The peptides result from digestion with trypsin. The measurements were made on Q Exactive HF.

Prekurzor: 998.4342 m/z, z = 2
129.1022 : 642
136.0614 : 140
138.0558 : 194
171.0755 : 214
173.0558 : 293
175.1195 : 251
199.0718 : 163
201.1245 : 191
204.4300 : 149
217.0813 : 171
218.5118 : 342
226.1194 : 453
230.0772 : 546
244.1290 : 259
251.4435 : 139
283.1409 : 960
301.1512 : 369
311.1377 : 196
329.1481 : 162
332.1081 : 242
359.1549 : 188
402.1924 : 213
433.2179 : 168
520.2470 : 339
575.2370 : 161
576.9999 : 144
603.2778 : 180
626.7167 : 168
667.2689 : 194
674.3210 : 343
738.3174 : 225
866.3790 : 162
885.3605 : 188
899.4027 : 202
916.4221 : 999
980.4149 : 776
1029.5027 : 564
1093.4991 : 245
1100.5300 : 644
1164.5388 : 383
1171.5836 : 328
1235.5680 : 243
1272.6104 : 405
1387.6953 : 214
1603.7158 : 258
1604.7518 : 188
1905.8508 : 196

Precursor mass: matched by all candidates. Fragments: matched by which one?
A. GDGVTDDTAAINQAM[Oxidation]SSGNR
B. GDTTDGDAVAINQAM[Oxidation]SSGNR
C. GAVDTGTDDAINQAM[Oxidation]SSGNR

Candidate A.

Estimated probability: 99%
Marked peaks:
y1 +R: 175.12
y4 +SGN: 433.22
y5 +S: 520.25
y7 +AM[Oxidation]: 738.32
y8 +Q: 866.38
y9 +N: 980.41
y10 +I: 1093.50
y11 +A: 1164.54
y12 +A: 1235.57
b2 +GD: 173.06
b3 +G: 230.08
b4 +V: 329.15
y7-CH4SO: 674.32
y9-CH4SO: 916.42
y10-CH4SO: 1029.50
y12-CH4SO: 1171.58
b4-H2O: 311.14
b10-H2O: 885.36
a4: 301.15
internal-TAA-H2O: 226.12
internal-TAA: 244.13
internal-TDD: 332.11
internal-DTAA: 359.15